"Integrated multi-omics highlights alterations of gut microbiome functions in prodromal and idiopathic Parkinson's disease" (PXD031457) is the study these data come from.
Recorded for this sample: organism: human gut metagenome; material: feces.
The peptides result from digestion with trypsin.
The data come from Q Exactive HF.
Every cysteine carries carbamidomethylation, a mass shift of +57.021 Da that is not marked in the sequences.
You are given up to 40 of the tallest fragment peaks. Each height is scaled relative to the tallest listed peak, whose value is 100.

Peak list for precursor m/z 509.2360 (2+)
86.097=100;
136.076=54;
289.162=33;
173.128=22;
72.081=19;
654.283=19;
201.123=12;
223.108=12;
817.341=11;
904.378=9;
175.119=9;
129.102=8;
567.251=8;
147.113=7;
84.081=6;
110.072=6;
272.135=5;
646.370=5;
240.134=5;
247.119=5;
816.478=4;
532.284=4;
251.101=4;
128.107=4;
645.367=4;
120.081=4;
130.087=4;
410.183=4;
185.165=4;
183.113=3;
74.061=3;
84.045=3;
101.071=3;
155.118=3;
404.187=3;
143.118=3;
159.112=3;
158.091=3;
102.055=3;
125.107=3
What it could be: {"LSYSYDNR": "99%"}
PTMs: none
Elemental formula: C44H64N12O16
Intensity explained: 73%
Observed mass: 1016.457 Da
Peaks accounted for: 175.12 is y1, 289.16 is y2, 404.19 is y3, 567.25 is y4, 654.28 is y5, 817.34 is y6, 904.38 is y7, 201.12 is b2, 158.09 is y1-NH3, 272.14 is y2-NH3, 183.11 is b2-H2O, 173.13 is a2, 223.11 is int(SY-CO), 251.10 is int(SY), 86.10 is L/I immonium, 136.08 is Y immonium